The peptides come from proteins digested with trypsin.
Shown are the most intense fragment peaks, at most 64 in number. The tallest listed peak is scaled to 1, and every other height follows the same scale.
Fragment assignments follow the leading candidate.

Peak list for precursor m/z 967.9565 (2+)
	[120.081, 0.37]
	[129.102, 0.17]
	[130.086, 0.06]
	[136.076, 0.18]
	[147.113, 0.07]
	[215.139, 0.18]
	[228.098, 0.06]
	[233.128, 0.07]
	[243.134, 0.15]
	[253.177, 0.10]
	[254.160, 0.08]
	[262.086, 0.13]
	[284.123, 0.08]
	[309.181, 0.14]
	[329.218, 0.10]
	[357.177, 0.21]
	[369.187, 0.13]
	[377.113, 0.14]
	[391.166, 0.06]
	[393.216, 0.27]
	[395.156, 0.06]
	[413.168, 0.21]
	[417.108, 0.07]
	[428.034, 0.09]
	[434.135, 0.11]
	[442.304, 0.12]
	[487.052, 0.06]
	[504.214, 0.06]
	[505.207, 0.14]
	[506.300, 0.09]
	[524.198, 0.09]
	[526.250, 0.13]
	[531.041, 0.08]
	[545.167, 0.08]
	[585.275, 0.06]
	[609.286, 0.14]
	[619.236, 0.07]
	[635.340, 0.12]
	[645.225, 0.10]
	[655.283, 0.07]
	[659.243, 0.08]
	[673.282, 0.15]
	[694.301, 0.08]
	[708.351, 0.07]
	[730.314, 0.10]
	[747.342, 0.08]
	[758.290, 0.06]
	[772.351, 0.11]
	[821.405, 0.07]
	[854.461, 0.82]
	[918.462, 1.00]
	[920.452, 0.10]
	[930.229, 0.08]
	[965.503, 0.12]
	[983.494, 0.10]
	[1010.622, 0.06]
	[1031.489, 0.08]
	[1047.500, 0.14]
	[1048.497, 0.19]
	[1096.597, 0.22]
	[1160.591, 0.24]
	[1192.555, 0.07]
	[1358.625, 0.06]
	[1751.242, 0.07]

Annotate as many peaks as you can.
147.113 → y(1)
393.216 → y(3)
506.300 → y(4)
635.340 → y(5)
821.405 → y(7)
918.462 → y(8)
1047.500 → y(9)
1160.591 → y(10)
243.134 → b(2)
357.177 → b(3)
504.214 → b(4)
619.236 → b(5)
129.102 → y(1)-H2O
130.086 → y(1)-NH3
329.218 → y(3)-CH4SO
442.304 → y(4)-CH4SO
854.461 → y(8)-CH4SO
659.243 → b(6)-NH3
758.290 → b(7)-NH3
215.139 → a(2)
284.123 → EPG internal
377.113 → NM(ox)D internal
413.168 → EPGE internal
434.135 → NM(ox)DG internal
526.250 → PGEEI internal
673.282 → PGEEIM(ox) internal

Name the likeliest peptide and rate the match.
LENM(ox)DGVLEPGEEIM(ox)VK (near certain, 99%)

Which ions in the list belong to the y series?
y1, y3, y4, y5, y7, y8, y9 and y10.

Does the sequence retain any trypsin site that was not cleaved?
No, none.